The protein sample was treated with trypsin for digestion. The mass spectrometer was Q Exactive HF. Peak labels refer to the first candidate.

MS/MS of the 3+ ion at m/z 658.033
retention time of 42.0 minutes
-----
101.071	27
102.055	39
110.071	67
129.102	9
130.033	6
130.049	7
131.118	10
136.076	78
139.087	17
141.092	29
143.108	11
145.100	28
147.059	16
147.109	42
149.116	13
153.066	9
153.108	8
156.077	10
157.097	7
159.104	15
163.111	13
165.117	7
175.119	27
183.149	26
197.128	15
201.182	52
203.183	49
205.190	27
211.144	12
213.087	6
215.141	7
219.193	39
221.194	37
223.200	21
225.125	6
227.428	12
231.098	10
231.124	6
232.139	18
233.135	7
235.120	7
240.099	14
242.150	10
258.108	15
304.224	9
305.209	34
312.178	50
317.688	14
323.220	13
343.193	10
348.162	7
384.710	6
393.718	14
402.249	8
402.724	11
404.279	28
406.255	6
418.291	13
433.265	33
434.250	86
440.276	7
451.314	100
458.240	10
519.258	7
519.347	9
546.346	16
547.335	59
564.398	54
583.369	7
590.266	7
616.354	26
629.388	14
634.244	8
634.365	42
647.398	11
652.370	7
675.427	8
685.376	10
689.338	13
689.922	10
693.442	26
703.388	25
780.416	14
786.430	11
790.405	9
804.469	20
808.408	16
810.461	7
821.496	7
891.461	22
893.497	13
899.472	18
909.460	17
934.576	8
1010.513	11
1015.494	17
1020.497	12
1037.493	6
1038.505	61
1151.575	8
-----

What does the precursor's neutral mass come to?
From (m/z − 1.00728) × 3 we get 1971.077 Da.

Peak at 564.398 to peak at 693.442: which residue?
The gap comes to 129.044. The residue that fits is glutamate (E), residue mass 129.043.

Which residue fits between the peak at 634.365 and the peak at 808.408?
A difference of 174.043 is observed; it matches cysteine (C) with propionamide, residue mass 174.046.

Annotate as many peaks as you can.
{"y1 +K(itraq8)": 451.314, "y2 +L": 564.398, "y3 +E": 693.442, "y4 +Q": 821.496, "y5 +L": 934.576, "b1 +(itraq8)-E": 434.250, "b2 +L": 547.335, "b3 +S": 634.365, "b4 +C(pam)": 808.408, "b5 +T": 909.460, "b6 +E": 1038.505, "b7 +L": 1151.575, "y3-H2O": 675.427, "y4-NH3": 804.469, "y4-H2O^2": 402.249, "b3-H2O": 616.354, "b4-H2O": 790.405, "b5-H2O": 891.461, "b6-H2O": 1020.497, "a1": 406.255, "a2": 519.347, "a4": 780.416, "immonium Q": 101.071, "immonium E": 102.055, "cleaved tag": 305.209}

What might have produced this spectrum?
(itraq8)-ELSC(pam)TELQELK(itraq8) 90%